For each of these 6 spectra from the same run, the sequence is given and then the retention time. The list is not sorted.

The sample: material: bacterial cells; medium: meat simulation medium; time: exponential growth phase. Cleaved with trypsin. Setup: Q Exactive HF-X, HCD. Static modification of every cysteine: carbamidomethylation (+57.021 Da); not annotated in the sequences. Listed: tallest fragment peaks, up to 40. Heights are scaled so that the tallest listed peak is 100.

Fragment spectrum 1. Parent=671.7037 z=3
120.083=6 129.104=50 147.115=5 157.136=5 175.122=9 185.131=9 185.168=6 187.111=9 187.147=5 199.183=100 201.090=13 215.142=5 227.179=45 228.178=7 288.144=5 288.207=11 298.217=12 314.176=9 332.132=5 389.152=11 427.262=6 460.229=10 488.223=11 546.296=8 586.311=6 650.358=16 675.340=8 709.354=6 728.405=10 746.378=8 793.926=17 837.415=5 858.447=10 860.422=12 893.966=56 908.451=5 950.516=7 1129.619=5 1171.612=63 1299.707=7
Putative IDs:
- IIAEMGVKPTINAEEEIR, confident, 99%
Peak assignments: 199.183 = a2; 1171.612 = y10; 893.966 = y16++; 227.179 = b2; 793.926 = y14++; 650.358 = y11++; 201.090 = AE internal; 298.217 = b3; 860.422 = y7; 288.207 = y2; 389.152 = AEMG internal; 858.447 = y15++; 728.405 = y13++; 185.131 = IA internal; 175.122 = y1; 314.176 = IAE internal; 746.378 = y6; 675.340 = y5; 546.296 = y4; 1299.707 = y11; 950.516 = y17++; 427.262 = b4; 586.311 = y10++; 187.147 = TI-CO internal; 157.136 = IA-CO internal; 288.144 = MGV internal; 215.142 = TI internal; 332.132 = AEM internal
RT (min): 45.8

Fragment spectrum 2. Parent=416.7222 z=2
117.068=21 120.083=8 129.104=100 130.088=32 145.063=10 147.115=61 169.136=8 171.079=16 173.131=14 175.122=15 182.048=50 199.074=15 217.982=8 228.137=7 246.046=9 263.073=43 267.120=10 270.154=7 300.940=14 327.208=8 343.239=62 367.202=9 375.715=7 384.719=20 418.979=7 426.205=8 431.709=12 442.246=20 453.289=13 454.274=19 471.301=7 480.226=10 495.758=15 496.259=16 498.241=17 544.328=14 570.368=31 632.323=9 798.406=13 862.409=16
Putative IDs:
- DM(+15.99)VQPVK, confident, 99%
Peak assignments: 129.104 = y1-H2O; 343.239 = y3; 147.115 = y1; 263.073 = b2; 130.088 = y1-NH3; 570.368 = y5; 384.719 = prec-CH4SO++; 454.274 = y4-NH3; 199.074 = b2-CH4SO; 453.289 = y4-H2O; 426.205 = b4-CH4SO; 471.301 = y4
RT (min): 25.5

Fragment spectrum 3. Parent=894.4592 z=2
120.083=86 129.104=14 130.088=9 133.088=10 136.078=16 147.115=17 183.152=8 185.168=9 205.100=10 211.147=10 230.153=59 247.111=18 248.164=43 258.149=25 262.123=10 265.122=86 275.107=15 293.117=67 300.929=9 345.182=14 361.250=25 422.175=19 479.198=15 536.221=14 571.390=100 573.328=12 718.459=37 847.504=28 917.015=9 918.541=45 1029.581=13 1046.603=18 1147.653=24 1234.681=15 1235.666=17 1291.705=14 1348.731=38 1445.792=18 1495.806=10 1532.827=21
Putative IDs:
- EYFGGSTQAEFPLLTK, confident, 99%
Peak assignments: 571.390 = y5; 120.083 = imm. F; 265.122 = a2; 293.117 = b2; 230.153 = y2-H2O; 918.541 = y8; 248.164 = y2; 1348.731 = y13; 718.459 = y6; 847.504 = y7; 361.250 = y3; 1147.653 = y10; 422.175 = b3-H2O; 1046.603 = y9; 147.115 = y1; 136.078 = imm. Y; 479.198 = b4-H2O; 275.107 = b2-H2O; 1234.681 = y11; 1291.705 = y12; 536.221 = b5-H2O; 129.104 = y1-H2O; 1029.581 = y9-NH3; 1495.806 = y14; 211.147 = PL internal; 205.100 = FG internal; 262.123 = FGG internal; 130.088 = y1-NH3; 183.152 = PL-CO internal
RT (min): 56.1

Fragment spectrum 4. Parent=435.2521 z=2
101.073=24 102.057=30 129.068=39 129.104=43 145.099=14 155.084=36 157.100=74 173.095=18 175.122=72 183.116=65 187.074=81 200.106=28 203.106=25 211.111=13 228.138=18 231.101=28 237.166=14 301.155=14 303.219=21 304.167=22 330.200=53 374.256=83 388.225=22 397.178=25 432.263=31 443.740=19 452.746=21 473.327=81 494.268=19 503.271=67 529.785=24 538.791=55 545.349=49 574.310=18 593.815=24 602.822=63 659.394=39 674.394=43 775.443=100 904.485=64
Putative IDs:
- (-17.03)-QVGEVAKR, confident, 99%
Peak assignments: 374.256 = y3; 473.327 = y4; 175.122 = y1; 183.116 = a2; 330.200 = y6++; 659.394 = y6; 102.057 = imm. E; 397.178 = b4; 101.073 = imm. Q; 303.219 = y2; 237.166 = y4++; 211.111 = b2
Probably co-isolated: VGAATETELKER, charge 3, m/z 435.24; its peaks: 157.100 = b2; 228.138 = b3; 304.167 = y2; 432.263 = y3; 545.349 = y4; 674.394 = y5; 775.443 = y6; 904.485 = y7
RT (min): 28.1

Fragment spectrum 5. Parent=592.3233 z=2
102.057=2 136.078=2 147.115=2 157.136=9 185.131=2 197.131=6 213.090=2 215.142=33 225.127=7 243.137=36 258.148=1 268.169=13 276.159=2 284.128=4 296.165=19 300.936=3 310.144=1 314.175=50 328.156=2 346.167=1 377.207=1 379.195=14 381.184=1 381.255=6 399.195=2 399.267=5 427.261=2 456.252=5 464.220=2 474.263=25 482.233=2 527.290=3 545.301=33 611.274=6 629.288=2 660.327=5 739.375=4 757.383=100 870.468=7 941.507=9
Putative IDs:
- ELAIPDAPTEK, confident, 99%
Peak assignments: 757.383 = y7; 314.175 = b3; 243.137 = b2; 215.142 = a2; 545.301 = y5; 474.263 = y4; 296.165 = b3-H2O; 379.195 = y7++; 941.507 = y9; 157.136 = LA-CO internal; 870.468 = y8; 225.127 = b2-H2O; 611.274 = PDAPTE internal; 660.327 = y6; 456.252 = y4-H2O; 399.267 = a4; 284.128 = PDA internal; 739.375 = y7-H2O; 527.290 = y5-H2O; 185.131 = LA internal; 213.090 = PD internal; 328.156 = PTE internal; 482.233 = PDAPT internal; 147.115 = y1; 102.057 = a1; 276.159 = y2; 399.195 = APTE internal; 427.261 = b4; 377.207 = y3; 381.184 = PDAP internal; 310.144 = PTE-H2O internal; 258.148 = y2-H2O
RT (min): 42.6

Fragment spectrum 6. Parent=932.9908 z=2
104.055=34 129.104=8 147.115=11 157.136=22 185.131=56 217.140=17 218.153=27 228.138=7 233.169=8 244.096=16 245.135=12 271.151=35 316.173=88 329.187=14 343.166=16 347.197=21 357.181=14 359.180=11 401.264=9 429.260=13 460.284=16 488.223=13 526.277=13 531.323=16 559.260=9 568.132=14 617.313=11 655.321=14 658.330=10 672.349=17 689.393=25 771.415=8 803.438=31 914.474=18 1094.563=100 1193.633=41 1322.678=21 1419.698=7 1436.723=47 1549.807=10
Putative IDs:
- ALMINEVYQNGTALEAK, confident, 99%
Peak assignments: 1094.563 = y10; 316.173 = b3; 185.131 = b2; 1436.723 = y13; 1193.633 = y11; 104.055 = imm. M; 803.438 = y8; 218.153 = y2; 689.393 = y7; 157.136 = a2; 1322.678 = y12; 347.197 = y3; 914.474 = y9-NH3; 672.349 = b6; 217.140 = LM-CO internal; 531.323 = y5; 343.166 = NEV internal; 244.096 = NE internal; 460.284 = y4; 329.187 = y3-H2O; 357.181 = INE internal; 655.321 = b6-NH3; 526.277 = b5-NH3; 429.260 = b4; 488.223 = MINE internal; 245.135 = LM internal; 359.180 = MIN internal; 147.115 = y1; 1549.807 = y14; 401.264 = a4; 771.415 = b7; 129.104 = y1-H2O; 228.138 = IN internal; 1419.698 = y13-NH3
RT (min): 51.9